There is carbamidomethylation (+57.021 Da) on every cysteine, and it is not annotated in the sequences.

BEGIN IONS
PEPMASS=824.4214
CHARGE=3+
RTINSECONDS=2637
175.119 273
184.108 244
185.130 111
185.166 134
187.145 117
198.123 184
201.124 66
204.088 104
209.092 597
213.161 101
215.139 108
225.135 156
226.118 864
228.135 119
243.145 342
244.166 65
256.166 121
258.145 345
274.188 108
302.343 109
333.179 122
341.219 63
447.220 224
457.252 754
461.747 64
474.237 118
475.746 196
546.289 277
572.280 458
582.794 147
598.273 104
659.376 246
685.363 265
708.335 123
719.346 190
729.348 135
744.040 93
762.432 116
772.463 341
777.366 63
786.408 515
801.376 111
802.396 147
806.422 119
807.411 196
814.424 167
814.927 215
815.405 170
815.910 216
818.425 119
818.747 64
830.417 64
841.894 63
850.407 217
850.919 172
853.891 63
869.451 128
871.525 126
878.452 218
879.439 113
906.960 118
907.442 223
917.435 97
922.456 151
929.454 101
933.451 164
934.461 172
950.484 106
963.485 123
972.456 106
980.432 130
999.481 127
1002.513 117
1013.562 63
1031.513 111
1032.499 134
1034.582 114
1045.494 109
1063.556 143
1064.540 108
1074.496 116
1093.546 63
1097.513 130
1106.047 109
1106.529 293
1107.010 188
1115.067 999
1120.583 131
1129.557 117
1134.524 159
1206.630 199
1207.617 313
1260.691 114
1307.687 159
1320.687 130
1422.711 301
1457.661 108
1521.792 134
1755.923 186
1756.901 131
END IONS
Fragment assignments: b2-18 225.135; b2-17 226.118; b2 243.145; y3 333.179; y4 447.220; int. PQFT 474.237; b8(2+) 475.746; y5 546.289; b10(2+) 582.794; y6 659.376; b13(2+) 719.346; y7 772.463; precursor-18(3+) 818.425; precursor-17(3+) 818.747; b15-17(2+) 841.894; b15(2+) 850.407; y16-18(2+) 869.451; y8 871.525; y16(2+) 878.452; b16(2+) 906.960; b8-17 933.451; b8-17+i 934.461; b8 950.484; b17(2+) 963.485; y18(2+) 1002.513; y9 1034.582; y20-18(2+) 1106.047; y20(2+) 1115.067; y11 1206.630; y12 1307.687; y13 1422.711; y14 1521.792; y16 1755.923
Sequences that fit:
* NKPQFTPHVDTGDYVIIVNADK (prob. 99%)
Theoretical neutral mass: 2470.2492 Da | Mass error: -2.8 ppm | Intensity explained: 39% | Cleavages seen: 14 of 21 | Neutral mass: 2470.242 Da
Apparently also in the isolation window: SGIMCTIHAYTGDQM[+15.9949]TLDGPQR/3 at m/z 823.38, with y1 175.119; b3 258.145; y4 457.252; y5 572.280; y6 685.363; y7 786.408

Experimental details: The sample was digested using trypsin.